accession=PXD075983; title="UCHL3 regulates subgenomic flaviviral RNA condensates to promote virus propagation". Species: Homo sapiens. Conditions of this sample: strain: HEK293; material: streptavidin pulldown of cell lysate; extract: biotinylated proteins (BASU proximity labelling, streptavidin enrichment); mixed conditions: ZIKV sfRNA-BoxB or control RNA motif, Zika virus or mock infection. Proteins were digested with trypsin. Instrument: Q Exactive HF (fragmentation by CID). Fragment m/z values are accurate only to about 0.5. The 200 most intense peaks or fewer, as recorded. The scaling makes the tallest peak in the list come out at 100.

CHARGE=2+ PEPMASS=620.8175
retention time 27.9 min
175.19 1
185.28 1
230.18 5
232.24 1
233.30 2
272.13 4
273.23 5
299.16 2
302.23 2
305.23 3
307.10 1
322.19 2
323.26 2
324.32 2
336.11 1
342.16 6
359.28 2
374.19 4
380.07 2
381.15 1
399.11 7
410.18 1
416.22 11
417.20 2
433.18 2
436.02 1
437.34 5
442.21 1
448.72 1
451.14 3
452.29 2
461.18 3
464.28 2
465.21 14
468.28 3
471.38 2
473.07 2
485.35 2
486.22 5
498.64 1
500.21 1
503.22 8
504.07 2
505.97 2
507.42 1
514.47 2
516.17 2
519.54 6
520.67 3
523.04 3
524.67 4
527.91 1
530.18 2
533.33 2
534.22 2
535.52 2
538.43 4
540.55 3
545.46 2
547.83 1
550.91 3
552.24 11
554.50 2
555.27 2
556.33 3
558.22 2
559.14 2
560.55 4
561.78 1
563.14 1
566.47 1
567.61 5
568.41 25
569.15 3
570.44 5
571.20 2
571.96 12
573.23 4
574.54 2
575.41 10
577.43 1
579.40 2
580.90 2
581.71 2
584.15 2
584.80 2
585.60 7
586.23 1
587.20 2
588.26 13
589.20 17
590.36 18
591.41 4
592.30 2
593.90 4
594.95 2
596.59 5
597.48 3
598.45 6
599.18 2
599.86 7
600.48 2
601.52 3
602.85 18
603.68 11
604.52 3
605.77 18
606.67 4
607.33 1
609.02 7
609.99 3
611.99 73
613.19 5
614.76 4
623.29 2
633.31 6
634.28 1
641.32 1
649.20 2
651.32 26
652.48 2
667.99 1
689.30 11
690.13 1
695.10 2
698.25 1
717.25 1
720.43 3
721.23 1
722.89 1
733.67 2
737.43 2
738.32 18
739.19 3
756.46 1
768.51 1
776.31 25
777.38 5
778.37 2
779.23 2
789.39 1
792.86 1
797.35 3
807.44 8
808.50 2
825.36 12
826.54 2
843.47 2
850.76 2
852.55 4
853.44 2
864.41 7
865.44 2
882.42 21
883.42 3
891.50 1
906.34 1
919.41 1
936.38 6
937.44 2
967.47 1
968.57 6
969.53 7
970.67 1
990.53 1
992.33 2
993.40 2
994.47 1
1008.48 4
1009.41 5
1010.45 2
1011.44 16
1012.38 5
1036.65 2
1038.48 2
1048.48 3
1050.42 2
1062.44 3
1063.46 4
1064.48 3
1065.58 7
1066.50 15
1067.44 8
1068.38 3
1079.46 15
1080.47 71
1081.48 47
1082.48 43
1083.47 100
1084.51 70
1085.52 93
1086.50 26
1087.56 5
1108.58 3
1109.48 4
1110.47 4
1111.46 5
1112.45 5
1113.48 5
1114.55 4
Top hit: (tmtpro)-C(cam)SVSSGPSR - very strong, 99%
Calculated mass: 1239.6202 Da; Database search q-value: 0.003; Protein: THO complex subunit 3 (THOC3, Q96J01); Position in protein: 25-33; Organism: Homo sapiens; Observed mass: 1239.620 Da; Termini: one end was not made by the enzyme; Order taken from the database: P7-S8
Assignments:
ion	m/z
precursor-H2O++	611.99
b3	651.32
y8	776.31
b6	882.42
y6	590.36
b4	738.32
b8	1066.50
b1	465.21
b5	825.36
y4	416.22
y7	689.30
b2	552.24
y5	503.22
b8 iso1	1067.44
b5-H2O	807.44
b6-H2O	864.41
y3-NH3	342.16
b3-H2O	633.31
y8 iso1	777.38
y5-NH3	486.22
y6-NH3	573.23
y6 iso1	591.41
b6 iso1	883.42
b4-H2O	720.43
b4 iso1	739.19
b8-H2O	1048.48
b3 iso1	652.48
b6-H2O iso1	865.44
b5-H2O iso1	808.50
y5 iso1	504.07
y4 iso1	417.20
b5 iso1	826.54
y7 iso1	690.13
b3-H2O iso1	634.28
b4-H2O iso1	721.23